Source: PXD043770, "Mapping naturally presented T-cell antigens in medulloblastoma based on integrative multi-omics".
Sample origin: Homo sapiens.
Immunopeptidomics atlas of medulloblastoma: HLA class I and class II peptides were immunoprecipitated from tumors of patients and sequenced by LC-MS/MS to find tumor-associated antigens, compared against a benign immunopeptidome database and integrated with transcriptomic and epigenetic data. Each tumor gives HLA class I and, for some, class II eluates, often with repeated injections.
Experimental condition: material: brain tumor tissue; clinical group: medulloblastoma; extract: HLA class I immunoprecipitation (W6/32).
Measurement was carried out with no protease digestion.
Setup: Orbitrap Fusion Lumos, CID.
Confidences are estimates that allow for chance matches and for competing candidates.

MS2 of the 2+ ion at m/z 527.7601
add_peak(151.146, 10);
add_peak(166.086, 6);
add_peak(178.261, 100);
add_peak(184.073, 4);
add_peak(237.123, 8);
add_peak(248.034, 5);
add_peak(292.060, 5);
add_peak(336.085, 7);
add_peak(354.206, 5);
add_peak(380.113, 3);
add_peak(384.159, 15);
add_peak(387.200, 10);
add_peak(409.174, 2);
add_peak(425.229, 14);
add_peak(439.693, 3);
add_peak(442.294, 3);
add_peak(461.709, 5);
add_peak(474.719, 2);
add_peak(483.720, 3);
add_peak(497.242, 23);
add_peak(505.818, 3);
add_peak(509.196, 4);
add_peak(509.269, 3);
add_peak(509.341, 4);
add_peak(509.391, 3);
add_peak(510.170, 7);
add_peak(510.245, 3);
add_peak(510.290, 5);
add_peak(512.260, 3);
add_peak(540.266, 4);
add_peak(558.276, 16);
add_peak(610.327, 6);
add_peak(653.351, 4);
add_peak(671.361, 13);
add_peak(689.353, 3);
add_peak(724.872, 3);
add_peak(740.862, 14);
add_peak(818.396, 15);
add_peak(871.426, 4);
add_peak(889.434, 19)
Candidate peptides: {"EVSEILM[Oxidation]AF": "near certain"}
Chemical formula: C47H75N9O16S
Calculated mass: 1053.5052 Da
Precursor error: +0.4 ppm
Share of listed intensity explained: 36%
Backbone bonds with an ion: 5 of 8
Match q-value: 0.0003
Neutral mass: 1053.506 Da
Order taken from the database: E1-E4
Assigned peaks:
add_peak(151.146, 10) unassigned;
add_peak(166.086, 6) y1;
add_peak(178.261, 100) unassigned;
add_peak(184.073, 4) unassigned;
add_peak(237.123, 8) y2;
add_peak(248.034, 5) unassigned;
add_peak(292.060, 5) unassigned;
add_peak(336.085, 7) unassigned;
add_peak(354.206, 5) unassigned;
add_peak(380.113, 3) unassigned;
add_peak(384.159, 15) y3;
add_peak(387.200, 10) unassigned;
add_peak(409.174, 2) unassigned;
add_peak(425.229, 14) unassigned;
add_peak(439.693, 3) unassigned;
add_peak(442.294, 3) unassigned;
add_peak(461.709, 5) unassigned;
add_peak(474.719, 2) unassigned;
add_peak(483.720, 3) unassigned;
add_peak(497.242, 23) y4;
add_peak(505.818, 3) unassigned;
add_peak(509.196, 4) unassigned;
add_peak(509.269, 3) unassigned;
add_peak(509.341, 4) unassigned;
add_peak(509.391, 3) unassigned;
add_peak(510.170, 7) unassigned;
add_peak(510.245, 3) unassigned;
add_peak(510.290, 5) unassigned;
add_peak(512.260, 3) unassigned;
add_peak(540.266, 4) b5-18;
add_peak(558.276, 16) b5;
add_peak(610.327, 6) y5;
add_peak(653.351, 4) b6-18;
add_peak(671.361, 13) b6;
add_peak(689.353, 3) unassigned;
add_peak(724.872, 3) unassigned;
add_peak(740.862, 14) unassigned;
add_peak(818.396, 15) b7;
add_peak(871.426, 4) b8-18;
add_peak(889.434, 19) b8